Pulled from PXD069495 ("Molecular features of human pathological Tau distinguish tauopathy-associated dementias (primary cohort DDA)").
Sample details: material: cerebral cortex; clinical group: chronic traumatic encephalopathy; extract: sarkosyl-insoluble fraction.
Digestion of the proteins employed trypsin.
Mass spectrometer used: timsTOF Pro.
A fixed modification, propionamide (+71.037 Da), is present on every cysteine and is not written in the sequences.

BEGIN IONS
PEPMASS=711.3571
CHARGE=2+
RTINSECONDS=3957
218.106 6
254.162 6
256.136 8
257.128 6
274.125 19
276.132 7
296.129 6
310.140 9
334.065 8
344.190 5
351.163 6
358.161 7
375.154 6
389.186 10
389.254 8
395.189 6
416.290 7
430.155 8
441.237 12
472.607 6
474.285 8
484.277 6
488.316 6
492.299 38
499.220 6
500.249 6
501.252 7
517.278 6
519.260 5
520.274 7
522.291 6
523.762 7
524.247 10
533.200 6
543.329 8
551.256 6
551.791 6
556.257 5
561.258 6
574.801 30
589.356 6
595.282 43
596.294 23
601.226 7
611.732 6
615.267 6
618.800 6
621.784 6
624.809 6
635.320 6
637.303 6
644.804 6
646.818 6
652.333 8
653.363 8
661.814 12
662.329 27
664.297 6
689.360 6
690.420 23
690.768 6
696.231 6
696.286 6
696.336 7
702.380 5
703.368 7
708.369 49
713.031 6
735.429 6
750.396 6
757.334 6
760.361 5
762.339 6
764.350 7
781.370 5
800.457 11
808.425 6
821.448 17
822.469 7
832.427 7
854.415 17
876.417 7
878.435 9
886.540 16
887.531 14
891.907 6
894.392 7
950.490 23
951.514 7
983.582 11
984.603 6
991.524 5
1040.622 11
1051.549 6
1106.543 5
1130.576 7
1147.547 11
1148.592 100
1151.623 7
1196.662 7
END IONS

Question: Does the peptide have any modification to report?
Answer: Nope.

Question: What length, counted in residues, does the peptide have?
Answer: It has 12 residues.

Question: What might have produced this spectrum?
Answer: VCPTEIIAFSDR
Assignment confidence: 0.99

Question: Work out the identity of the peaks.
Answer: [(274.125, "b(2)"), (441.237, "int PTEI"), (517.278, "y(9)-H2O 2+"), (524.247, "y(4)"), (574.801, "y(10) 2+"), (595.282, "y(5)"), (661.814, "y(11) 2+"), (696.336, "b(6)-H2O"), (708.369, "y(6)"), (821.448, "y(7)"), (950.490, "y(8)"), (1051.549, "y(9)"), (1130.576, "y(10)-H2O"), (1148.592, "y(10)")]

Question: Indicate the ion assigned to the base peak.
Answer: Peak m/z 1148.592 -> y(10): the last 10 residues (PTEIIAFSDR), charge 1+.